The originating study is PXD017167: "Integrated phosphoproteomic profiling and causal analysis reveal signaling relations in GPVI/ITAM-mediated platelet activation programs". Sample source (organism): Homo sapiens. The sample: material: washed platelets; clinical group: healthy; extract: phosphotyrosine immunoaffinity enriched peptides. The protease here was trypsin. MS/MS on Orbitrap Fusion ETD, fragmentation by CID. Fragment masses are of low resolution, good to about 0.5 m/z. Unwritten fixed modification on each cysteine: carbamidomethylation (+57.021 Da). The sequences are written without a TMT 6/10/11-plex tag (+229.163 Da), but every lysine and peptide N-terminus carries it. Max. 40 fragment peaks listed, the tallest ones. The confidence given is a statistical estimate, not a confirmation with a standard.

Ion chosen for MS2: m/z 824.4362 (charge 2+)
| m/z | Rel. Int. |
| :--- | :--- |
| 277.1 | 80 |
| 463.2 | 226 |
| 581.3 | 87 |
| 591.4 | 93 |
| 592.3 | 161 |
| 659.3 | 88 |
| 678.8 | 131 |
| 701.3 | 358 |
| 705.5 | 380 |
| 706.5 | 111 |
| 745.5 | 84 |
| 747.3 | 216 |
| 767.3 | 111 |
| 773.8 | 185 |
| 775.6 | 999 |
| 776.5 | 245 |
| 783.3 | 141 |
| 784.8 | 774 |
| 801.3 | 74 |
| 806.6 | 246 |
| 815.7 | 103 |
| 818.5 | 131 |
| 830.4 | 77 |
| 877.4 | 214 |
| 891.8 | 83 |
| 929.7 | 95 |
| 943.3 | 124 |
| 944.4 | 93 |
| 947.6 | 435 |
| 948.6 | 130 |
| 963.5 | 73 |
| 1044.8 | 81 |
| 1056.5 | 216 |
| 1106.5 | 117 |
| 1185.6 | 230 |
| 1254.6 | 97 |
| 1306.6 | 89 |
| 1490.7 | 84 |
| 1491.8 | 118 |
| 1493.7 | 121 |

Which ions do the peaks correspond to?
705.5 y_4
818.5 y_5 +I
947.6 y_6 +E
701.3 b_3 +IY(ph)D
830.4 b_4 +E
943.3 b_5 +I
801.3 y_5-NH3
1254.6 b_8-H2O
815.7 p-H2O^2+
706.5 y_4 iso1
944.4 b_5 iso1
948.6 y_6 iso1

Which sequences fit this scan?
  IY(ph)DEITDLK: firm, 98%

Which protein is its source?
Dynein axonemal heavy chain 3 (DNAH3, Q8TD57), residues 2375 to 2383.

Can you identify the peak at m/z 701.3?
The peak at m/z 701.3 is the ion b_3, which here means the first 3 residues (IYD), charge 1+.